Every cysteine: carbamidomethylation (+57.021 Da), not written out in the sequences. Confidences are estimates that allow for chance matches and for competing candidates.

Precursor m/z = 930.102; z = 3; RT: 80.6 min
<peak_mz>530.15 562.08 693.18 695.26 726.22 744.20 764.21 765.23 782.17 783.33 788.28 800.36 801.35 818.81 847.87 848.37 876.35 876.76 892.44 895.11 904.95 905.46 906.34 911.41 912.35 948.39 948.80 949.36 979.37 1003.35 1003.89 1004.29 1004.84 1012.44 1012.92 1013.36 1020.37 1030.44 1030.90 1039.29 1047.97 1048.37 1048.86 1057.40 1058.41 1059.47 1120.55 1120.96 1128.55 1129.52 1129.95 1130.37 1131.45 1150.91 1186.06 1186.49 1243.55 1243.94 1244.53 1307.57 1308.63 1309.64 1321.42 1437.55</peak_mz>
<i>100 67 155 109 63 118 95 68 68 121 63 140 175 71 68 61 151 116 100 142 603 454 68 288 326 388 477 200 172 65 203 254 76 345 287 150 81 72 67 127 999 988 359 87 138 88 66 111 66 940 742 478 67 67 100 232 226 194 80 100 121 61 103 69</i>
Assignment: GMIDLYAQSGGN(deam)IIAVEECAPDQAHK
Confidence in the match: weak, 40%
Alternative assignments: GMIDLYAQSGGNIIAVEECAPDQAHK via the M+1 peak (very weak, 25%); GMIDLYAQ(deam)SGGNIIAVEECAPDQAHK (very weak, 10%)
Fragment matches (first sequence):
* 695.26 = y(6)
* 848.37 = y(15)++
* 876.76 = y(16)++
* 905.46 = y(17)++
* 948.80 = y(18)++
* 1012.92 = y(19)++
* 1048.37 = y(20)++
* 1129.95 = y(21)++
* 1186.49 = y(22)++
* 911.41 = y(25)+++
* 530.15 = b(5)
* 693.18 = b(6)
* 764.21 = b(7)
* 892.44 = b(8)
* 979.37 = b(9)
* 1012.44 = b(19)++
* 1047.97 = b(20)++
* 1243.94 = y(23)++ or b(24)-H2O++
* 1321.42 = b(13) or b(25)++

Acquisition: In terms of species, the sample is from Rhizobium cf. leguminosarum. Experimental condition: material: whole cell lysate; treatment: sulfoquinovose. The protease used was trypsin. Measured on LTQ Orbitrap Elite (CID). Fragment tolerance: 0.5 m/z.